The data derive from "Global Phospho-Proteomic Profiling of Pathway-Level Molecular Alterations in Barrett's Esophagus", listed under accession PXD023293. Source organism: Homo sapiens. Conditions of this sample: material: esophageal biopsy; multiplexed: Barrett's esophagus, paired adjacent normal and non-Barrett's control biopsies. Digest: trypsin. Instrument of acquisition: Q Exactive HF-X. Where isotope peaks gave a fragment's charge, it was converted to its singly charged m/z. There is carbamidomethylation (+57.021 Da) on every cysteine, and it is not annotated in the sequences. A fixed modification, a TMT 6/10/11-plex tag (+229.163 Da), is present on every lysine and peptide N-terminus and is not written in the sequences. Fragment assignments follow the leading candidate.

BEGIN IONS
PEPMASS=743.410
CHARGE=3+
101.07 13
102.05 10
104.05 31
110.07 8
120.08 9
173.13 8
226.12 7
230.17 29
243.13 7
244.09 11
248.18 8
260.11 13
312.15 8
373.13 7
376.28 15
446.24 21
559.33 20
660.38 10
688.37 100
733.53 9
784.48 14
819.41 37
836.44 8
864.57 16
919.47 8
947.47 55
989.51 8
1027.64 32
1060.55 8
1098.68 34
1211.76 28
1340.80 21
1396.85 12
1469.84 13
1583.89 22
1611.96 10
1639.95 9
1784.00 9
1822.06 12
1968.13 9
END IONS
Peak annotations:
784.48 b5
101.07 imm. Q
102.05 imm. E
104.05 imm. M
230.17 whole tag
Peptide call: LAIQEIMSLTSPSAPPTSR [tentative, 60%]; SEAELQQLRQAANVRER picked at isotope +1 [doubtful, 5%]; something unlisted [doubtful, 35%]
More than one sequence is compatible with the scan.